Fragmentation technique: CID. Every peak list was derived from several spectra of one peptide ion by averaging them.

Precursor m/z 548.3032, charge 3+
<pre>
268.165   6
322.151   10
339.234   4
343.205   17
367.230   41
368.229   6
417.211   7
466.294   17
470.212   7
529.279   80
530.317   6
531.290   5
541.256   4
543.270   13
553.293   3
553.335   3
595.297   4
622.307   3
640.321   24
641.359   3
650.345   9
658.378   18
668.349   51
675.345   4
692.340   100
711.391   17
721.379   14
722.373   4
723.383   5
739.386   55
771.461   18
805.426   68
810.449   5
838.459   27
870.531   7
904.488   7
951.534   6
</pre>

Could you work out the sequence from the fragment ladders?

Neutral precursor mass: 1641.888 Da, from m/z 548.3032 at charge 3+.

y series (read from the C-terminus; start 19.018, water plus a proton):
y 343.205: +324.187 = a gap of unknown composition
y 529.279: +186.074 = W
y 692.340: +163.061 = Y
y 805.426: +113.086 = L/I
y 904.488: +99.062 = V
Subtracting the last y ion from MH+: 738.41 = a gap of unknown composition

We read the b series from the N-terminus, starting from a proton (1.007):
b 268.165: +267.158 = a gap of unknown composition
b 367.230: +99.065 = V
b 466.294: +99.064 = V
b 553.335: +87.041 = S
b 668.349: +115.014 = D
b 739.386: +71.037 = A
b 838.459: +99.073 = V
b 951.534: +113.075 = L/I

From these steps alone: <267.158>VVSDAVLYW<324.187>. L is written for L/I.

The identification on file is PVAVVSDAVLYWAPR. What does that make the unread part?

- PVA: calculated 267.158, observed 267.158
- APR: calculated 324.191, observed 324.187
Its calculated mass is 1641.888 Da, and the precursor gives 1641.888.

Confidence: 99%
Fragment matches: 343.205 (y3), 529.279 (y4), 692.340 (y5), 805.426 (y6), 904.488 (y7), 268.165 (b3), 367.230 (b4), 466.294 (b5), 553.335 (b6), 668.349 (b7), 739.386 (b8), 838.459 (b9), 951.534 (b10), 650.345 (b7-18), 721.379 (b8-18), 339.234 (a4), 711.391 (a8), 810.449 (a9), 368.229 (b4+i), 722.373 (b8-18+i)